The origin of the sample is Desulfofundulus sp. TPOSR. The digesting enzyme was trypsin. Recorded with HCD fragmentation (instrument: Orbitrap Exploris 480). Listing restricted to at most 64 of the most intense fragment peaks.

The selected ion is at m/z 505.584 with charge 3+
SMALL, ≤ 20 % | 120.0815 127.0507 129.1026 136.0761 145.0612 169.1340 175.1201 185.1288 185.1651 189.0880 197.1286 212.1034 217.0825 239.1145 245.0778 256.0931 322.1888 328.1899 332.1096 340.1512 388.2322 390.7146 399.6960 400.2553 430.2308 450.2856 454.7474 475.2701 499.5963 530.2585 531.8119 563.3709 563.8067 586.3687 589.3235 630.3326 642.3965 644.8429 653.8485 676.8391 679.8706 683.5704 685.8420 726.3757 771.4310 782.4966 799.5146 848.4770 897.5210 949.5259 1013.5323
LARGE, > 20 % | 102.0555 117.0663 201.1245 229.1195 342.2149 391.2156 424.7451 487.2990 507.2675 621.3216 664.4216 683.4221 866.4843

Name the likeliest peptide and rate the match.
GSEDIM[Oxidation]W[Oxidation]TIKFR (90%)

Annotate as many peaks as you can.
102.0555 (imm E), 117.0663 (a2), 120.0815 (imm F), 127.0507 (b2-H2O), 145.0612 (b2), 175.1201 (y1), 256.0931 (b3-H2O), 322.1888 (y2), 332.1096 (internal-SED), 424.7451 (y6-H2O++), 450.2856 (y3), 475.2701 (y7-CH4SO++), 507.2675 (y7++), 531.8119 (y8-CH4SO++), 563.3709 (y4), 563.8067 (y8++), 589.3235 (y9-CH4SO++), 621.3216 (y9++), 653.8485 (y10-CH4SO++), 664.4216 (y5), 676.8391 (y10-H2O++), 685.8420 (y10++), 848.4770 (y6-H2O), 866.4843 (y6), 949.5259 (y7-CH4SO), 1013.5323 (y7)